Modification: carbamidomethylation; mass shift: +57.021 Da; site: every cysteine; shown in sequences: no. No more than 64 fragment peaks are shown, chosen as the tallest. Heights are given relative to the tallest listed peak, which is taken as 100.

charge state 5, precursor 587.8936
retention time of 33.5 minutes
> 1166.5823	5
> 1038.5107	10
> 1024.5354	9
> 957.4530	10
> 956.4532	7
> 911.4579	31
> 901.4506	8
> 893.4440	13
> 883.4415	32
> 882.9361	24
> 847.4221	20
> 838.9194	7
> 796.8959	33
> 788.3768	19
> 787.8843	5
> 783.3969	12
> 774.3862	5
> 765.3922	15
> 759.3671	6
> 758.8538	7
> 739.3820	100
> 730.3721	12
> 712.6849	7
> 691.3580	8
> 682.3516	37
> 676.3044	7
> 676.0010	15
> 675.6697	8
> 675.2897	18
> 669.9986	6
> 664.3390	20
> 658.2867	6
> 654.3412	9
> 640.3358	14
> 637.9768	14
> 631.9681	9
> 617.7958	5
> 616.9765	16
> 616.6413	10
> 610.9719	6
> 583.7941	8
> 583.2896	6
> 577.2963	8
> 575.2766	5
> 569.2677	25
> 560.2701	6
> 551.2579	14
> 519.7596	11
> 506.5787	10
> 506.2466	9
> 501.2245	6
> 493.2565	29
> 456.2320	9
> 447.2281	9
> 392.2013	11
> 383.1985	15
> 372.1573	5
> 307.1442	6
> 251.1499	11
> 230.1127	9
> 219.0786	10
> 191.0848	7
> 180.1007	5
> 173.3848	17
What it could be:
  IHSSGSITQIM(ox)ATDPTLQHLLSSGHCK, 99%
PTMs: oxidation on M11
Calculated monoisotopic mass: 2934.4328 Da
Precursor error: -0.4 ppm
Explained intensity: 80%
Bond coverage: 18 of 26
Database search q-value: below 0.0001
Protein: Lipoprotein LpqB (FEAC_19450, A0A0D8FST7)
Taxon: Ferrimicrobium acidiphilum
Stretches of unproven order: I1-H2, S3-S6, P15-T16, G24-H25, C26-K27
Ion assignments: y13²⁺ = 739.3820, b7 = 682.3516, y14²⁺ = 796.8959, y8-H2O = 883.4415, b9 = 911.4579, y13³⁺ = 493.2565, b6 = 569.2677, y16²⁺ = 882.9361, y15²⁺ = 847.4221, b7-H2O = 664.3390, y7 = 788.3768, y6 = 675.2897, b8-H2O²⁺ = 383.1985, y18³⁺+i = 676.0010, b8-H2O = 765.3922, b6-H2O = 551.2579, y17³⁺ = 637.9768, y11²⁺ = 640.3358, b9-H2O = 893.4440, b8 = 783.3969, y13-H2O²⁺ = 730.3721, b8²⁺ = 392.2013, b2 = 251.1499, y9²⁺ = 519.7596, y9 = 1038.5107, int(M(ox)A) = 219.0786, b9-H2O²⁺ = 447.2281, b10 = 1024.5354, int(TQ) = 230.1127, b9²⁺ = 456.2320, b11-H2O²⁺ = 577.2963, y8 = 901.4506, y18³⁺ = 675.6697, y10²⁺ = 583.7941, int(M(ox)A-CO) = 191.0848, y15-NH3²⁺ = 838.9194, y17²⁺ = 956.4532, y2 = 307.1442, y4 = 501.2245, y10-NH3²⁺ = 575.2766, y10 = 1166.5823, y14-H2O²⁺ = 787.8843

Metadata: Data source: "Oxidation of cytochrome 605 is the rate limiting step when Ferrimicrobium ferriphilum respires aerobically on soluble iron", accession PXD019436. The material is from Ferrimicrobium acidiphilum DSM 19497. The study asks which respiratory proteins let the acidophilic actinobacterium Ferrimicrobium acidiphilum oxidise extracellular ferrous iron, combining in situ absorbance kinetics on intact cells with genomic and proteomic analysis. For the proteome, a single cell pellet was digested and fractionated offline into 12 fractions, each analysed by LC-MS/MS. Sample details: strain: DSM 19497; material: cells. The proteins underwent trypsin digestion. Instrument = Orbitrap Fusion; fragmentation = HCD.